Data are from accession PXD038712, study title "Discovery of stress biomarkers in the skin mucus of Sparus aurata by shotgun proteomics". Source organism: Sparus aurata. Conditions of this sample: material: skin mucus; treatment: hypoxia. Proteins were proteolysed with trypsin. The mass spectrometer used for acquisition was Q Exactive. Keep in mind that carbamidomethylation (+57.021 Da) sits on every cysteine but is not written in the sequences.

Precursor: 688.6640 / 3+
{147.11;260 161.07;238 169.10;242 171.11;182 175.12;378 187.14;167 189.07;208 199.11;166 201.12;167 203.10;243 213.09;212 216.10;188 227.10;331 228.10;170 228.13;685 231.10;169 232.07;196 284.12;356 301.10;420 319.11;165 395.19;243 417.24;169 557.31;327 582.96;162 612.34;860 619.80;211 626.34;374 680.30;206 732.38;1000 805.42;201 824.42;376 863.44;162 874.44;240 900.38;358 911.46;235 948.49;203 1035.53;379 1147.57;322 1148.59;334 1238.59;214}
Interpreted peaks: 175.12 -> y1 | 232.07 -> b2 | 301.10 -> b3-H2O | 319.11 -> b3 | 395.19 -> int(PAPE) | 612.34 -> y6 | 619.80 -> y12²⁺ | 824.42 -> y8 | 911.46 -> y9 | 1238.59 -> y12
Proposed peptide: ACSIPAPEPTESPDPSVGPR [fairly high, 90%]
Mods: only the fixed ones
Calculated monoisotopic mass: 2062.9630 Da
Share of listed intensity explained: 28%
Bonds covered: 7 of 19
From protein: WD repeat-containing protein 44 (WDR44, A0A671YKR7)
Location: 137-156
Species: Sparus aurata
Neutral mass: 2062.970 Da
Order not fixed by the main ion series: A1-C2, I4-E8, P9-E11, P13-D14, P15-P19